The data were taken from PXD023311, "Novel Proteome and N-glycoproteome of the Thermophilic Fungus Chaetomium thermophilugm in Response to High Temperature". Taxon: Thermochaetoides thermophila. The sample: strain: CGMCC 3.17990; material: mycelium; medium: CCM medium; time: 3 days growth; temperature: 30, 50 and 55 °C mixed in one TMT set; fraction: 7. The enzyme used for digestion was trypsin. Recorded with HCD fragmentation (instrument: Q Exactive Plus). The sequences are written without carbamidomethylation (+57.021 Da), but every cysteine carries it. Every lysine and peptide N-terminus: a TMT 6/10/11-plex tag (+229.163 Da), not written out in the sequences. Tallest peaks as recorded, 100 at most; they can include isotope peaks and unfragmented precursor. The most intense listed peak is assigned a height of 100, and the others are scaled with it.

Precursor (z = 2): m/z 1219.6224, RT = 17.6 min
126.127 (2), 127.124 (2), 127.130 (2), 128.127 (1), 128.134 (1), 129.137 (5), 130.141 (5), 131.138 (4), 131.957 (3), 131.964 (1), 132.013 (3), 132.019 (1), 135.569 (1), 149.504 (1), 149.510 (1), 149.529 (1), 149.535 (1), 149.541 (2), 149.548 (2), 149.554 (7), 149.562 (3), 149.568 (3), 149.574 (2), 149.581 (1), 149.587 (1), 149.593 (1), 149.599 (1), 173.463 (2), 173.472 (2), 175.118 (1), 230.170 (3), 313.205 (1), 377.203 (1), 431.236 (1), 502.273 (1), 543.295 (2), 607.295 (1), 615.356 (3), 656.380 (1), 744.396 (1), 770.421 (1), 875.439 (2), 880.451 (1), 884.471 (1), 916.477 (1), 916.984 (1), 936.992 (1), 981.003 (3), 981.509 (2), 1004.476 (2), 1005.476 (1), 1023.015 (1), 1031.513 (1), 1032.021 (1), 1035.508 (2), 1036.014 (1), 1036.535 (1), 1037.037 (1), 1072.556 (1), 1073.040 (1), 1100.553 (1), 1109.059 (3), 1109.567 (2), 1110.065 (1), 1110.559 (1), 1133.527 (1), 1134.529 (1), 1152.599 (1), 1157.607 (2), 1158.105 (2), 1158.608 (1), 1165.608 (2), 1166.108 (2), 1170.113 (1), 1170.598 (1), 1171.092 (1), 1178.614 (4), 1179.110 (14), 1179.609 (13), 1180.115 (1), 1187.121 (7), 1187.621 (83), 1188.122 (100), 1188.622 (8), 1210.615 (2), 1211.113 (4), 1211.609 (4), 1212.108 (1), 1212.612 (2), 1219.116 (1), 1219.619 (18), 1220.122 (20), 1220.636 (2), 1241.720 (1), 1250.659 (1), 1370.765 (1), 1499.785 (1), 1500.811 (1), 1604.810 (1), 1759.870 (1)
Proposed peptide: M[+15.9949]TEINNKEEMELAQAGR
Est. probability: 0.90
Not ruled out: none in contention
Precursor error: -1.8 ppm
Intensity explained: 72%
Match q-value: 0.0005
Protein's organism: Chaetomium thermophilum
Observed mass: 2437.230 Da
Assigned peaks:
tag reporter	126.127
tag reporter	127.124
tag reporter	127.130
tag reporter	128.127
tag reporter	128.134
tag reporter	129.137
tag reporter	130.141
tag reporter	131.138
y1	175.118
cleaved tag	230.170
b1	377.203
y4	431.236
y5	502.273
b3-CH4SO	543.295
b3	607.295
y6	615.356
b4-CH4SO	656.380
y7	744.396
b5-CH4SO	770.421
y8	875.439
b6-CH4SO	884.471
y14(2+)	916.477
y14(2+) iso1	916.984
y15(2+)	981.003
y15(2+) iso1	981.509
y9	1004.476
y9 iso1	1005.476
y16-NH3(2+)	1023.015
y16(2+)	1031.513
y16(2+) iso1	1032.021
y10	1133.527
y10 iso1	1134.529
parent-CH4SO(2+)	1187.621
parent-CH4SO(2+) iso1	1188.122
parent-CH4SO(2+) iso2	1188.622
parent-H2O(2+)	1210.615
parent-NH3(2+)	1211.113
parent-NH3(2+) iso1	1211.609
parent-NH3(2+) iso2	1212.108
parent-NH3(2+) iso3	1212.612
parent(2+)	1219.619
parent(2+) iso1	1220.122
b7-CH4SO	1241.720
b8-CH4SO	1370.765
y12	1604.810